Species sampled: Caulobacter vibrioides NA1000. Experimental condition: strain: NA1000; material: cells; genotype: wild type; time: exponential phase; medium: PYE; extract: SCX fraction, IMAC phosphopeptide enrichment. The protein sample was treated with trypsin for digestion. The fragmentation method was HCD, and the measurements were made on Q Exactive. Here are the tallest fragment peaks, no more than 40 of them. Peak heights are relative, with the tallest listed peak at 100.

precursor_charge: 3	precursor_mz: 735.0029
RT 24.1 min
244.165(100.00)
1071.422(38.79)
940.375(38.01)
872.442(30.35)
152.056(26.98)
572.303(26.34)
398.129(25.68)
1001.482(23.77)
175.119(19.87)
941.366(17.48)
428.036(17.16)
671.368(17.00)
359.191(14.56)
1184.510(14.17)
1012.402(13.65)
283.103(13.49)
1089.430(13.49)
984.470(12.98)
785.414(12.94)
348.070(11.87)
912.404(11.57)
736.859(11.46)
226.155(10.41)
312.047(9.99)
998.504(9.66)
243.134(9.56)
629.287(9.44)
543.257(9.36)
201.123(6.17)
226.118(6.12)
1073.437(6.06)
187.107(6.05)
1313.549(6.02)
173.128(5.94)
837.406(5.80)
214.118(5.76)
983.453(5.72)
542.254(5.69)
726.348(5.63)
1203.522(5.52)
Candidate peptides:
1) EGNDLYHEMIESNVNVDPK [90%]
Mods: none
Molecular formula: C93H143N25O35S
Theoretical neutral mass: 2201.9899 Da
Share of listed intensity explained: 69%
Bond coverage: 8 of 18
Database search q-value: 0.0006
Protein's organism: Caulobacter vibrioides
Precursor neutral mass: 2201.987 Da
What each peak is:
* 214.118 = int. NV
* 226.155 = y2-H2O
* 243.134 = int. IE
* 244.165 = y2
* 283.103 = b3-H2O
* 359.191 = y3
* 398.129 = b4-H2O
* 543.257 = int. LYHE
* 572.303 = y5
* 671.368 = y6
* 785.414 = y7
* 872.442 = y8
* 940.375 = b8-H2O
* 941.366 = b8-NH3
* 984.470 = y9-NH3
* 1001.482 = y9
* 1071.422 = b9-H2O
* 1089.430 = b9
* 1184.510 = b10-H2O
* 1313.549 = b11-H2O